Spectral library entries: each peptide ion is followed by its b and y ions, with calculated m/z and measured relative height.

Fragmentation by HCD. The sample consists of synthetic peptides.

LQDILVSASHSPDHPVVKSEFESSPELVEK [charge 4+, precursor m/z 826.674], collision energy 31
picco 147.113 int. 18 <y1>
picco 242.150 int. 66 <b2>
picco 276.155 int. 22 <y2>
picco 357.177 int. 100 <b3>
picco 357.705 int. 5 <y6++>
picco 375.224 int. 16 <y3>
picco 470.261 int. 31 <b4>
picco 488.308 int. 14 <y4>
picco 583.345 int. 5 <b5>
picco 714.403 int. 36 <y6>
picco 754.878 int. 11 <y13++>
picco 799.402 int. 4 <b15++>
picco 801.435 int. 15 <y7>
picco 804.412 int. 8 <y14++>
picco 822.071 int. 7 <y22+++>
picco 845.750 int. 5 <y23+++>
picco 874.761 int. 25 <y24+++>
picco 888.467 int. 25 <y8>
picco 896.449 int. 8 <b25+++>
picco 902.472 int. 32 <y16++>
picco 907.784 int. 20 <y25+++>
picco 939.463 int. 8 <b26+++>
picco 945.478 int. 18 <y26+++>
picco 971.002 int. 20 <y17++>
picco 1017.510 int. 16 <y9>
picco 1021.515 int. 16 <y28+++>
picco 1028.515 int. 5 <y18++>
picco 1070.555 int. 6 <b20++>
picco 1077.042 int. 15 <y19++>
picco 1120.558 int. 11 <y20++>
picco 1164.578 int. 16 <y10>
picco 1189.087 int. 5 <y21++>
picco 1268.122 int. 4 <y23++>
picco 1293.621 int. 10 <y11>
picco 1311.638 int. 7 <y24++>
picco 1380.653 int. 26 <y12>
picco 1508.748 int. 9 <y13>
picco 1607.816 int. 8 <y14>

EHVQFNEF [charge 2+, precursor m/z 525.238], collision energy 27
picco 166.086 int. 100 <y1>
picco 267.109 int. 36 <b2>
picco 295.129 int. 8 <y2>
picco 366.177 int. 41 <b3>
picco 378.177 int. 4 <b6++>
picco 442.698 int. 10 <b7++>
picco 494.236 int. 66 <b4>
picco 641.304 int. 43 <b5>
picco 755.347 int. 58 <b6>
picco 884.390 int. 60 <b7>

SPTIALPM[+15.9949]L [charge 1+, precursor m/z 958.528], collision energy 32
picco 185.092 int. 2 <b2>
picco 279.137 int. 11 <y2>
picco 286.140 int. 6 <b3>
picco 376.190 int. 100 <y3>
picco 399.224 int. 8 <b4>
picco 470.261 int. 45 <b5>
picco 489.274 int. 12 <y4>
picco 583.345 int. 14 <b6>

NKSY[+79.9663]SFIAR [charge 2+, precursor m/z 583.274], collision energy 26
picco 175.119 int. 8 <y1>
picco 243.145 int. 20 <b2>
picco 246.156 int. 9 <y2>
picco 330.177 int. 5 <b3>
picco 359.240 int. 4 <y3>
picco 506.309 int. 3 <y4>
picco 526.252 int. 38 <y8++>
picco 573.207 int. 2 <b4>
picco 593.341 int. 8 <y5>
picco 660.239 int. 1 <b5>
picco 807.307 int. 1 <b6>
picco 836.370 int. 20 <y6>
picco 920.391 int. 4 <b7>
picco 923.402 int. 100 <y7>
picco 991.428 int. 3 <b8>

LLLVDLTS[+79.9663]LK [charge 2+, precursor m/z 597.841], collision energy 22
picco 147.113 int. 3 <y1>
picco 227.175 int. 61 <b2>
picco 340.259 int. 24 <b3>
picco 427.195 int. 4 <y3>
picco 439.328 int. 9 <b4>
picco 484.757 int. 20 <y8++>
picco 528.243 int. 7 <y4>
picco 541.299 int. 7 <y9++>
picco 554.355 int. 3 <b5>
picco 641.327 int. 6 <y5>
picco 756.354 int. 40 <y6>
picco 768.487 int. 3 <b7>
picco 855.422 int. 46 <y7>
picco 968.506 int. 100 <y8>
picco 1081.590 int. 6 <y9>

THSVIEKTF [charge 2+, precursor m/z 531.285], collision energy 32
picco 166.086 int. 19 <y1>
picco 239.114 int. 100 <b2>
picco 267.134 int. 29 <y2>
picco 326.146 int. 21 <b3>
picco 395.229 int. 17 <y3>
picco 398.222 int. 7 <b7++>
picco 425.214 int. 16 <b4>
picco 448.745 int. 15 <b8++>
picco 480.761 int. 10 <y8++>
picco 524.271 int. 8 <y4>
picco 538.298 int. 15 <b5>
picco 637.356 int. 7 <y5>
picco 667.341 int. 19 <b6>
picco 736.424 int. 6 <y6>
picco 795.436 int. 8 <b7>
picco 823.456 int. 21 <y7>

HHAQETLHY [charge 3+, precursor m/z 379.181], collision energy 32
picco 138.066 int. 16 <b2++>
picco 173.585 int. 3 <b3++>
picco 182.081 int. 12 <y1>
picco 237.614 int. 9 <b4++>
picco 275.125 int. 100 <b2>
picco 302.135 int. 6 <b5++>
picco 319.140 int. 56 <y2>
picco 346.162 int. 14 <b3>
picco 352.659 int. 2 <b6++>
picco 409.201 int. 1 <b7++>
picco 432.224 int. 8 <y3>
picco 474.221 int. 9 <b4>
picco 533.272 int. 7 <y4>
picco 603.263 int. 6 <b5>
picco 662.314 int. 5 <y5>
picco 704.311 int. 4 <b6>
picco 817.395 int. 1 <b7>

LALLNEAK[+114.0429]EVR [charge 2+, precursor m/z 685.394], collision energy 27
picco 175.119 int. 18 <y1>
picco 185.128 int. 38 <b2>
picco 274.187 int. 14 <y2>
picco 298.213 int. 54 <b3>
picco 403.230 int. 16 <y3>
picco 411.297 int. 8 <b4>
picco 480.249 int. 7 <y7++>
picco 536.791 int. 22 <y8++>
picco 593.333 int. 39 <y9++>
picco 628.852 int. 14 <y10++>
picco 645.368 int. 10 <y4>
picco 716.405 int. 32 <y5>
picco 845.448 int. 29 <y6>
picco 959.490 int. 100 <y7>
picco 1072.575 int. 60 <y8>
picco 1185.659 int. 14 <y9>

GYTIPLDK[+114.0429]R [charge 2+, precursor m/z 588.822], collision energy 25
picco 221.092 int. 4 <b2>
picco 322.140 int. 27 <b3>
picco 371.714 int. 14 <y5++>
picco 417.257 int. 3 <y2>
picco 428.256 int. 4 <y6++>
picco 435.224 int. 4 <b4>
picco 478.780 int. 1 <y7++>
picco 532.284 int. 2 <y3>
picco 645.368 int. 2 <y4>
picco 742.421 int. 100 <y5>
picco 855.505 int. 6 <y6>
picco 956.552 int. 4 <y7>